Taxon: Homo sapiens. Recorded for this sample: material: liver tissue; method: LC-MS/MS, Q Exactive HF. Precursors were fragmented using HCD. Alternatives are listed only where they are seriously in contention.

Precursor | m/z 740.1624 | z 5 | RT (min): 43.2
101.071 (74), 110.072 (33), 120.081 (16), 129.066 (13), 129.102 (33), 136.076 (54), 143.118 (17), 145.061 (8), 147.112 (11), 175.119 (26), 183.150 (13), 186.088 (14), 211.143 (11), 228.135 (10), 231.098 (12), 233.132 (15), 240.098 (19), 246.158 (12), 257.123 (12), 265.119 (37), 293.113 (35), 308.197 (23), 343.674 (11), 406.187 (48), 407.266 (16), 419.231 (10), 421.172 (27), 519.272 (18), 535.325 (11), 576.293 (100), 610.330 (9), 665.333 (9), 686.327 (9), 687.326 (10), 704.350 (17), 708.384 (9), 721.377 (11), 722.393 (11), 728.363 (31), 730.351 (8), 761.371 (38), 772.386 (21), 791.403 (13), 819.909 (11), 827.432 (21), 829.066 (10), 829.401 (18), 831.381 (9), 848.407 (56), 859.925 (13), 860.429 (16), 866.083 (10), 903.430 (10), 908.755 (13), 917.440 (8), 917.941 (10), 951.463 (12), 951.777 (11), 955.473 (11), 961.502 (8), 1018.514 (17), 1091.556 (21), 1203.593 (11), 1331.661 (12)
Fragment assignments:
* 175.119 = y1 +R
* 246.158 = y2 +A
* 406.187 = y3 +C[Carbamidomethyl]
* 519.272 = y4 +L
* 576.293 = y5 +G
* 704.350 = y6 +Q
* 761.371 = y7 +G
* 848.407 = y8 +S
* 961.502 = y9 +L
* 1018.514 = y10 +G
* 1203.593 = y12 +GQ
* 1331.661 = y13 +Q
* 791.403 = y15^2 +HI
* 859.925 = y16^2 +H
* 917.440 = y17^2 +D
* 829.066 = y24^3
* 293.113 = b2 +YE
* 421.172 = b3 +Q
* 728.363 = b6 +PPL
* 827.432 = b7 +V
* 687.326 = y6-NH3
* 831.381 = y8-NH3
* 265.119 = a2
* 129.066 = internal GA
* 145.061 = internal GS
* 183.150 = internal PL-CO
* 186.088 = internal QG
* 211.143 = internal PL
* 228.135 = internal VQ
* 257.123 = internal QQ
* 308.197 = internal PPL
* 407.266 = internal PPLV
* 535.325 = internal PPLVQ
* 101.071 = immonium Q
* 110.072 = immonium H
* 136.076 = immonium Y
* 829.401 = y24^3 13C
* 860.429 = y16^2 13C
* 917.941 = y17^2 13C
Putative peptide: YEQPPLVQQQGAGSEHIDHHIQGQGLSGQGLC[Carbamidomethyl]AR at M+1 (highly likely)
Molecular formula: C156H243N51O52S | Matched intensity: 74% | Cleavages seen: 20 of 33 | Order not shown by the fragments: Y1-E2, P4-L6, G11-I17, H20-I21, G23-Q24